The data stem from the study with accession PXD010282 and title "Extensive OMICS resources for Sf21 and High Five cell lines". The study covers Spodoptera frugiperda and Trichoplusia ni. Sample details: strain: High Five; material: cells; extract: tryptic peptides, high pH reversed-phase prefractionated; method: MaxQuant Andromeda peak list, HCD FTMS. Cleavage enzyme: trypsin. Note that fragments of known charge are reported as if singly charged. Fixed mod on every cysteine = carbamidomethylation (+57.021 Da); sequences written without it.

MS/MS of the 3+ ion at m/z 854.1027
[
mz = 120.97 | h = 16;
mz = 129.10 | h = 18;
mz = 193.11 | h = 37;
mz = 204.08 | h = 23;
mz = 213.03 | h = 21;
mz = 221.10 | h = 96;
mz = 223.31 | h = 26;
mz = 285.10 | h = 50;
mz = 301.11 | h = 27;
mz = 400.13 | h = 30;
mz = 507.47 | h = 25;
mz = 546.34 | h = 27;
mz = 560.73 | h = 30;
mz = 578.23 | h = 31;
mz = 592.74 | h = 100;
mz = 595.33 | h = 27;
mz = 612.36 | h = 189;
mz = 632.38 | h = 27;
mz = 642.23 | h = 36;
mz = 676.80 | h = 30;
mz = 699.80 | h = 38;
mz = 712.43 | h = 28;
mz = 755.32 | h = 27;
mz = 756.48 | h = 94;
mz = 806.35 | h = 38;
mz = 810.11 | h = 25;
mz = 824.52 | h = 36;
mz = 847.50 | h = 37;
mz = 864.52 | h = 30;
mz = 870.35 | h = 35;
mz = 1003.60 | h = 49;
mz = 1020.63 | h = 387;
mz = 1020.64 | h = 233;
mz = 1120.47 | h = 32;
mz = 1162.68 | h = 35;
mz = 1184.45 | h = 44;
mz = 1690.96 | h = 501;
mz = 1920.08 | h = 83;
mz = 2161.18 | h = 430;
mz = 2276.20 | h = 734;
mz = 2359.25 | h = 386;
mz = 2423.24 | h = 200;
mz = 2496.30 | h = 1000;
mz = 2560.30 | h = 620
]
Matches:
* HM(+15.99)DGGQIDGQEITAAPVLVPSRPR 99%
Mods: oxidation on M2; Calculated monoisotopic mass: 2559.2864 Da; Matched intensity: 70%; Backbone bonds with an ion: 13 of 23; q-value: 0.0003; Protein match: RNA-binding protein with serine-rich domain 1-A-like isoform X1 (LOC113498912, A0A7E5W2Y7); Protein positions: 209-232; Order not fixed by the main ion series: G4-Q6, G9-E11, P16-V17, L18-V19, P20-R24
Assignments:
[
mz = 120.97 | h = 16 | assignment = none;
mz = 129.10 | h = 18 | assignment = none;
mz = 193.11 | h = 37 | assignment = none;
mz = 204.08 | h = 23 | assignment = none;
mz = 213.03 | h = 21 | assignment = none;
mz = 221.10 | h = 96 | assignment = b2-CH4SO;
mz = 223.31 | h = 26 | assignment = none;
mz = 285.10 | h = 50 | assignment = b2;
mz = 301.11 | h = 27 | assignment = none;
mz = 400.13 | h = 30 | assignment = b3;
mz = 507.47 | h = 25 | assignment = none;
mz = 546.34 | h = 27 | assignment = y10(2+);
mz = 560.73 | h = 30 | assignment = none;
mz = 578.23 | h = 31 | assignment = b6-CH4SO;
mz = 592.74 | h = 100 | assignment = b11(2+);
mz = 595.33 | h = 27 | assignment = y5-NH3;
mz = 612.36 | h = 189 | assignment = y5;
mz = 632.38 | h = 27 | assignment = y12(2+);
mz = 642.23 | h = 36 | assignment = b6;
mz = 676.80 | h = 30 | assignment = none;
mz = 699.80 | h = 38 | assignment = b13(2+);
mz = 712.43 | h = 28 | assignment = none;
mz = 755.32 | h = 27 | assignment = b7;
mz = 756.48 | h = 94 | assignment = none;
mz = 806.35 | h = 38 | assignment = b8-CH4SO;
mz = 810.11 | h = 25 | assignment = none;
mz = 824.52 | h = 36 | assignment = y7;
mz = 847.50 | h = 37 | assignment = none;
mz = 864.52 | h = 30 | assignment = none;
mz = 870.35 | h = 35 | assignment = b8;
mz = 1003.60 | h = 49 | assignment = y9-NH3;
mz = 1020.63 | h = 387 | assignment = y9;
mz = 1020.64 | h = 233 | assignment = none;
mz = 1120.47 | h = 32 | assignment = b11-CH4SO;
mz = 1162.68 | h = 35 | assignment = y11;
mz = 1184.45 | h = 44 | assignment = b11;
mz = 1690.96 | h = 501 | assignment = y16;
mz = 1920.08 | h = 83 | assignment = none;
mz = 2161.18 | h = 430 | assignment = y21;
mz = 2276.20 | h = 734 | assignment = y22;
mz = 2359.25 | h = 386 | assignment = y23-CH4SO;
mz = 2423.24 | h = 200 | assignment = y23;
mz = 2496.30 | h = 1000 | assignment = none;
mz = 2560.30 | h = 620 | assignment = prec
]